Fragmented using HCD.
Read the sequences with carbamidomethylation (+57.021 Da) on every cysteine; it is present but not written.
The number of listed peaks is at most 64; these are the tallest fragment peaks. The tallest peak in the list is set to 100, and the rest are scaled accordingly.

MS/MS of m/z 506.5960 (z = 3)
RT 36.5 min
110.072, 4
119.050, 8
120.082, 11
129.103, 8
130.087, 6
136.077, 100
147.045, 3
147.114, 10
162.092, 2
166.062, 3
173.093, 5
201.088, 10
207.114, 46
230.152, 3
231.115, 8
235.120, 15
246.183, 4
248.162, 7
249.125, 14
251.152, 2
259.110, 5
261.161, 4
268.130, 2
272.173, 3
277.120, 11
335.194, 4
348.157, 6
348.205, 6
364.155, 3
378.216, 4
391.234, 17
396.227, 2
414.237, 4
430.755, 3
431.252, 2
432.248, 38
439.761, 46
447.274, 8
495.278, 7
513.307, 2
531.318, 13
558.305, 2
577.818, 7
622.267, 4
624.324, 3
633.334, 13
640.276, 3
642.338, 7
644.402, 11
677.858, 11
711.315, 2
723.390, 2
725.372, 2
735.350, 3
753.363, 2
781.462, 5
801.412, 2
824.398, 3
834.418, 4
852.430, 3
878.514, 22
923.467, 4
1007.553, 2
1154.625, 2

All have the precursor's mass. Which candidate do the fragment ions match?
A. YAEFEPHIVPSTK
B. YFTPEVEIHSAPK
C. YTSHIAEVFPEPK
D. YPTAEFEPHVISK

A = YAEFEPHIVPSTK.

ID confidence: very high
Peak assignments:
110.072: H immonium
120.082: F immonium
129.103: y1-H2O
130.087: y1-NH3
136.077: Y immonium
147.114: y1
173.093: internal AE-CO
201.088: internal AE
207.114: a2
230.152: y2-H2O
235.120: internal PH
248.162: y2
249.125: internal EF-CO
251.152: internal HI
259.110: internal EF-H2O
277.120: internal EF
335.194: y3
348.157: internal AEF
348.205: internal PHI
364.155: b3
391.234: y7^2
414.237: y4-H2O
430.755: y8-H2O^2
431.252: y8-NH3^2
432.248: y4
439.761: y8^2
447.274: internal PHIV
495.278: y9-H2O^2
513.307: y5-H2O
531.318: y5
577.818: y10^2
633.334: y11-H2O^2
642.338: y11^2
644.402: y6
677.858: y12^2
781.462: y7
878.514: y8
1007.553: y9
1154.625: y10